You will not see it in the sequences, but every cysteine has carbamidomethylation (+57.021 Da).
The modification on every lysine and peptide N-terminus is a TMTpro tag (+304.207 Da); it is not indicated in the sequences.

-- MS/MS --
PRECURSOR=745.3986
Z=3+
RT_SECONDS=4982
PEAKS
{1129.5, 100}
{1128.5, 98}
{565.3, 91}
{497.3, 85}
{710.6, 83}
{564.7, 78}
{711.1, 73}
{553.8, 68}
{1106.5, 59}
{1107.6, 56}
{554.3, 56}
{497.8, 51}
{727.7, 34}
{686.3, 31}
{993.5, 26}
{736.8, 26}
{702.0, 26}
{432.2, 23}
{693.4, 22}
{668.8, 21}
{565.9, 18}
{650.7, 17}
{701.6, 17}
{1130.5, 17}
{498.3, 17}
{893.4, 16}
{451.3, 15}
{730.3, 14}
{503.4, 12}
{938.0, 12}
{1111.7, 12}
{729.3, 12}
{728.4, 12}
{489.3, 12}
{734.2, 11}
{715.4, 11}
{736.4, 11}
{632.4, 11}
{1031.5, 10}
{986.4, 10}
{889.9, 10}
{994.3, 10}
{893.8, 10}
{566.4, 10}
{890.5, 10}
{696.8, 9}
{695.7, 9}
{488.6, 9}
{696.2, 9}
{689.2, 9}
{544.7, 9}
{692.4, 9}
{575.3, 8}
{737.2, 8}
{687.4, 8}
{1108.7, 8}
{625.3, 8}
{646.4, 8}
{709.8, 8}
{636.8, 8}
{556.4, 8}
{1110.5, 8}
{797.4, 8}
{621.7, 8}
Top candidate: SLSDTQGLPWVNTVAADR - high
Modifications: only the fixed ones
Calculated monoisotopic mass: 2233.1664 Da
Precursor mass error: +3.4 ppm
Intensity explained: 25%
From protein: Penicillin amidase (KY5_7669c, A0A291QME1)
Peak assignments:
m/z 432.2: y4
m/z 565.3: y10^2
m/z 621.7: y11^2
m/z 632.4: y6
m/z 686.3: b10-H2O^2
m/z 728.4: y7-H2O
m/z 729.3: y7-NH3
m/z 993.5: b7
m/z 994.3: b7 isotope
m/z 1031.5: y9
m/z 1106.5: b8
m/z 1110.5: y10-H2O
m/z 1128.5: y10

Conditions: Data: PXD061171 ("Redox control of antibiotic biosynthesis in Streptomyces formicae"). Sample from Streptomyces formicae. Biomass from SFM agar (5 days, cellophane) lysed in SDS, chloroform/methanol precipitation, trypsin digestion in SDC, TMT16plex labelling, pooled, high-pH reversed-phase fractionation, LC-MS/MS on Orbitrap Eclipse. The sample: material: whole-cell biomass; medium: SFM agar; time: 5 days growth. Protease for the digest: trypsin. Acquisition details: instrument Orbitrap Eclipse, fragmentation CID. Fragment m/z values are accurate only to about 0.5.